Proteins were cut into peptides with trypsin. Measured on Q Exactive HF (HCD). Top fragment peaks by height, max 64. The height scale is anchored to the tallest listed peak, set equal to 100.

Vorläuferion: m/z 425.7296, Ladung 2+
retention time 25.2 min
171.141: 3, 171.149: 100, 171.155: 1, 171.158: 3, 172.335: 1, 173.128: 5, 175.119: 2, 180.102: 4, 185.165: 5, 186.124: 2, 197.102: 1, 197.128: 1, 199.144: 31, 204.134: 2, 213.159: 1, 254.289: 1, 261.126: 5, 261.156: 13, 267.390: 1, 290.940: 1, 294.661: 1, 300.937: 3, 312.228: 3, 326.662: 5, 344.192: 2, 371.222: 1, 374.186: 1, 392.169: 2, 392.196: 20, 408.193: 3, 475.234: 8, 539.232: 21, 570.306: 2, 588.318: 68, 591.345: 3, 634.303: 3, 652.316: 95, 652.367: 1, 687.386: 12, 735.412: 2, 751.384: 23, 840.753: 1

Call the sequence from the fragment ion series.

A neutral mass of 849.445 Da follows from the precursor at m/z 425.7296 with charge 2+.

The y ladder begins at 19.018 (water plus a proton) and is read from the C-terminus:
y2 204.134: +185.116 = tentatively G + K, order unknown
y3 261.156: +57.022 = G
y4 392.196: +131.040 = M
y5 539.232: +147.036 = M(+15.99)
y6 652.316: +113.084 = L/I
y7 751.384: +99.068 = V
Delta mass, final y ion to intact peptide (MH+): 99.07 = V

b ladder (N-terminus first), start = proton (1.007):
b2 199.144: +198.137 = a mass that would fit V + V
b3 312.228: +113.084 = L/I

Combined: VVLM[Oxidation]MG[185.116]. These steps give only the mass of each gap. L = Leu or Ile.

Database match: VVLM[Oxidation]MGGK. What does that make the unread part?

- GK: calculated 185.116, observed 185.116
The whole peptide comes to 849.445 Da, against 849.445 measured.

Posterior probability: 0.98
Ions assigned:
- 171.15: a(2)
- 652.32: y(6)
- 588.32: y(6)-CH4SO
- 199.14: b(2)
- 751.38: y(7)
- 539.23: y(5)
- 392.20: y(4)
- 261.16: y(3)
- 687.39: y(7)-CH4SO
- 475.23: y(5)-CH4SO
- 185.17: VL-CO internal
- 326.66: y(6)++
- 261.13: LM[Oxidation] internal
- 312.23: b(3)
- 204.13: y(2)
- 392.17: LM[Oxidation]M internal
- 186.12: y(2)-H2O
- 294.66: y(6)-CH4SO++
- 374.19: y(4)-H2O
- 213.16: VL internal